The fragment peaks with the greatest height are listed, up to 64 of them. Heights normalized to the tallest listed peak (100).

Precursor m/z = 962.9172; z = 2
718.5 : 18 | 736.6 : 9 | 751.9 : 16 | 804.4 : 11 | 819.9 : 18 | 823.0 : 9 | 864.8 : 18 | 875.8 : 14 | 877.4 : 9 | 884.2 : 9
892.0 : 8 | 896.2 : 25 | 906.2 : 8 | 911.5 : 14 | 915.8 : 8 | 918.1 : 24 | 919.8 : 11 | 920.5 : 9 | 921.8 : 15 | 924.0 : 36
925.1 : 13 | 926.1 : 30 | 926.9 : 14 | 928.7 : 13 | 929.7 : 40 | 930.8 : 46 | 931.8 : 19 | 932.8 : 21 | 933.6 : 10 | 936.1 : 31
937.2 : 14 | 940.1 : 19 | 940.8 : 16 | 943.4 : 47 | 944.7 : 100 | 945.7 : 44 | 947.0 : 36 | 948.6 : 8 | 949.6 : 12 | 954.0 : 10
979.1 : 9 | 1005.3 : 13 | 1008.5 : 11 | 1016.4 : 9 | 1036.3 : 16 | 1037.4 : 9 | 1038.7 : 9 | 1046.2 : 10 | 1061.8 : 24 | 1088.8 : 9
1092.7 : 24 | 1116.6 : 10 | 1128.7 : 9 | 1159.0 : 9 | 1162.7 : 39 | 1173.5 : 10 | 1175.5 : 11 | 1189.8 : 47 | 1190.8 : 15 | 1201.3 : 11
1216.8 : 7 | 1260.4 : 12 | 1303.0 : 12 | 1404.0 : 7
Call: DGDSM[Oxidation]TIQEQDSGAAEVR
Conf.: 0.90
Chemical formula: C74H121N23O35S | Precursor error: +4.3 ppm | Intensity explained: 15% | Backbone bonds with an ion: 5 of 17 | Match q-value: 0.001 | Order not shown by the fragments: D1-M5, Q10-R18
Labelled peaks: y9 = 932.8, y10 = 1061.8, y11 = 1189.8, y12 = 1303.0, y13 = 1404.0, b7 = 736.6, b8 = 864.8, y9-NH3 = 915.8, b7-H2O = 718.5, y11 isotope = 1190.8

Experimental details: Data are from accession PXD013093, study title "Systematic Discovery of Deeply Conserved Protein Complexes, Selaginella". The sample is from Selaginella moellendorffii. The sample: run type: fraction series; material: green tissue; extract: native protein extract, size exclusion chromatography; fraction: SEC fraction 04. Digestion was done with trypsin. Run on Orbitrap Fusion Lumos. Expect fragment mass errors of up to 0.5 m/z.